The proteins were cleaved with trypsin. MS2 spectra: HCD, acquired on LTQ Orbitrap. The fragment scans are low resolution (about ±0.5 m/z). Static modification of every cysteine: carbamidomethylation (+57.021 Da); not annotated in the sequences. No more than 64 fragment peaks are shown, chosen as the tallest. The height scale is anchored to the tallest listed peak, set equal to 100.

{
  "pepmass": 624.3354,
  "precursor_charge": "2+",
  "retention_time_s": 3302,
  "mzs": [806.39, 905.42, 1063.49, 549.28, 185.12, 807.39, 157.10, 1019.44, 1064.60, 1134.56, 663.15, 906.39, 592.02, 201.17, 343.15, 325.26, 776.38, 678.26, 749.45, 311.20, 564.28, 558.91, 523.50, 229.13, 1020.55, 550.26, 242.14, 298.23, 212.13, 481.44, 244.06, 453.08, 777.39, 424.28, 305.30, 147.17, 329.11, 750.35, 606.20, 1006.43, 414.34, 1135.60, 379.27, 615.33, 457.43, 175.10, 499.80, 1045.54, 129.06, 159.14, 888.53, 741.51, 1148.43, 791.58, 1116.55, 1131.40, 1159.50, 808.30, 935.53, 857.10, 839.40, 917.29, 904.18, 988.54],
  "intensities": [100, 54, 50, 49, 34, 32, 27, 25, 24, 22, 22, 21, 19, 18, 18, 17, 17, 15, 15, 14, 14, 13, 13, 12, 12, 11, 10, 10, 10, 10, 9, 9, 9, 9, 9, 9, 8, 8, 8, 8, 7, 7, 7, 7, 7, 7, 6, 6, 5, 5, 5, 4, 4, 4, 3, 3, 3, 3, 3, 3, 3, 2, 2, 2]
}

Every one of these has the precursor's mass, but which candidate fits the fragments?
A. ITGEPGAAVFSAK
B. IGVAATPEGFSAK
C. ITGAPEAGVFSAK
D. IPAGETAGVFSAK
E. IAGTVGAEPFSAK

It's E: IAGTVGAEPFSAK. b and y ion matches: 6 for A, 3 for B, 7 for C, 3 for D and 14 for E.

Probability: 99%
Assignments: 147.17 y1; 305.30 y3; 549.28 y5; 678.26 y6; 749.45 y7; 806.39 y8; 905.42 y9; 1006.43 y10; 1063.49 y11; 1134.56 y12; 185.12 b2; 242.14 b3; 343.15 b4; 129.06 y1-H2O; 201.17 y2-NH3; 888.53 y9-NH3; 988.54 y10-H2O; 1045.54 y11-H2O; 1116.55 y12-H2O; 558.91 y12-H2O²⁺; 325.26 b4-H2O; 424.28 b5-H2O; 157.10 a2; 414.34 a5; 615.33 precursor-H2O²⁺; 550.26 y5+i; 750.35 y7+i; 807.39 y8+i; 906.39 y9+i; 1064.60 y11+i; 1135.60 y12+i